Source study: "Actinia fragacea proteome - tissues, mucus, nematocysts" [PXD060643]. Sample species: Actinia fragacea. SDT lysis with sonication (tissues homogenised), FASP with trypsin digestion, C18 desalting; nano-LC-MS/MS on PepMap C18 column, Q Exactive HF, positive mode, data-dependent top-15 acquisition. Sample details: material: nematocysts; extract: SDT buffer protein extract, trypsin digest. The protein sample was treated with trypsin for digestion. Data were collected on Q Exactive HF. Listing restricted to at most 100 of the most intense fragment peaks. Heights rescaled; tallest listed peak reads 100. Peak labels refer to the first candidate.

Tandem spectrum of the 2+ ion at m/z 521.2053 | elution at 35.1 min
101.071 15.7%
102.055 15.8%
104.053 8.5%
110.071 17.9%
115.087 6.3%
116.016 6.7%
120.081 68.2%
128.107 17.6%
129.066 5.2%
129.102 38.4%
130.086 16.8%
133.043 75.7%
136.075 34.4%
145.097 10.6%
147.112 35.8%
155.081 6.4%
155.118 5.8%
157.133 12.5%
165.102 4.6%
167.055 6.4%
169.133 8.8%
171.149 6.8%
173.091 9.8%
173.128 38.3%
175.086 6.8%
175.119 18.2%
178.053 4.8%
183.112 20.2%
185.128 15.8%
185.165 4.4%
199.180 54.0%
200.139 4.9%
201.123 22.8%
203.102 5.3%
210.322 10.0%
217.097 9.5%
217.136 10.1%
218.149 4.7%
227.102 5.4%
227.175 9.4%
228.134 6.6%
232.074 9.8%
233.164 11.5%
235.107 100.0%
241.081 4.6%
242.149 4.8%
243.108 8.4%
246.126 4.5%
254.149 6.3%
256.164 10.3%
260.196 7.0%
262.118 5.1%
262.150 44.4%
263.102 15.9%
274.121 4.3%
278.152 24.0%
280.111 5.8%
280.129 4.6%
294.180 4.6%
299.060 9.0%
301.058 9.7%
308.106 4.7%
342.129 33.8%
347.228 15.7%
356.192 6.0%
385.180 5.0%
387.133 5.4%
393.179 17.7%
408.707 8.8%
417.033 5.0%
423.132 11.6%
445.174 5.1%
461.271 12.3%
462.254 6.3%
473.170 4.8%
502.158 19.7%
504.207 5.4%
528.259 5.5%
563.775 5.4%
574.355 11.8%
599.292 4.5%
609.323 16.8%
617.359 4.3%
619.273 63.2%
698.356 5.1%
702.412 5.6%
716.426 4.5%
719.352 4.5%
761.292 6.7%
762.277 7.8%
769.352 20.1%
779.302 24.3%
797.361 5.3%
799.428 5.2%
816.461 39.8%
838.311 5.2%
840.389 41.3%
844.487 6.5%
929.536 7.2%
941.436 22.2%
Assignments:
| m/z | ion |
|---|---|
| 102.055 | immonium E |
| 104.053 | immonium M |
| 120.081 | immonium F |
| 129.102 | y1-H2O |
| 130.086 | y1-NH3 |
| 133.043 | immonium C(cam) |
| 147.112 | y1 |
| 235.107 | a2 |
| 263.102 | b2 |
| 278.152 | y2 |
| 342.129 | int PED |
| 387.133 | int C[Carbamidomethyl]PE |
| 393.179 | y3 |
| 423.132 | b3 |
| 473.170 | int PEDM |
| 502.158 | int C[Carbamidomethyl]PED |
| 504.207 | y4-H2O |
| 619.273 | y5 |
| 761.292 | y6-H2O |
| 762.277 | y6-NH3 |
| 779.302 | y6 |
Top hit: DFC[Carbamidomethyl]PEDMK, 0.98
PTMs: carbamidomethylation on C3; Theoretical neutral mass: 1040.3943 Da; Bonds covered: 5 of 7; Stretches of unproven order: D1-F2, P4-E5
Another precursor seems to contribute: LINQINSLK (2+, m/z 521.82): b2 227.175, y2 260.196, y3 347.228, y4 461.271, y5 574.355, y6 702.412, y8 929.536